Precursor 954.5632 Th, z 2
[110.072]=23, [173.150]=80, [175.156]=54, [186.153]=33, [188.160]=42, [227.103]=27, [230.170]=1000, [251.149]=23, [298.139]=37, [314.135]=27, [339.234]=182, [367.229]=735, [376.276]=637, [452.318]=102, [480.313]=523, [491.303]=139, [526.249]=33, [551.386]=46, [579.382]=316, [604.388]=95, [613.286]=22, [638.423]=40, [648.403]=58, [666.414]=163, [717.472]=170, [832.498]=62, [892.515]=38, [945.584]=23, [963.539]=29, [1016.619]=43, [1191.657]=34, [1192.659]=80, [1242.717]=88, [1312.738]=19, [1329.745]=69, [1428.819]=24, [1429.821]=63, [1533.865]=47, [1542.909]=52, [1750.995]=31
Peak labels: 110.072: H immonium | 227.103: int(PE) | 230.170: cleaved tag | 298.139: int(PEA) | 314.135: int(SPE) | 339.234: a1 | 367.229: b1 | 376.276: y1 | 452.318: a2 | 480.313: b2 | 491.303: y2 | 526.249: int(PEALD) | 551.386: a3 | 579.382: b3 | 604.388: y3 | 638.423: a4 | 648.403: b4-H2O | 666.414: b4 | 717.472: y4 | 832.498: y5 | 892.515: b6 | 945.584: y6 | 963.539: b7 | 1016.619: y7 | 1191.657: b9 | 1242.717: y9 | 1329.745: y10 | 1428.819: y11
Proposed peptides:
1) [+229.1629]-HLVSPEALDLLDK[+229.1629] (0.99)
Mods: a TMT 6/10/11-plex tag on the N-terminus and a TMT 6/10/11-plex tag on K13
Intensity explained: 90%
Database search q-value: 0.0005
Taxon: Homo sapiens
Measured neutral mass: 1907.112 Da
Order not shown by the fragments: P5-E6

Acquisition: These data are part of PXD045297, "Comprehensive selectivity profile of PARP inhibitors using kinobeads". The sample originates from Homo sapiens. Sample details: material: lysate mix of HEK293, K-562, HepG2 cells and placenta; method: kinobeads pull-down, TMT labelled. The peptides come from proteins digested with trypsin.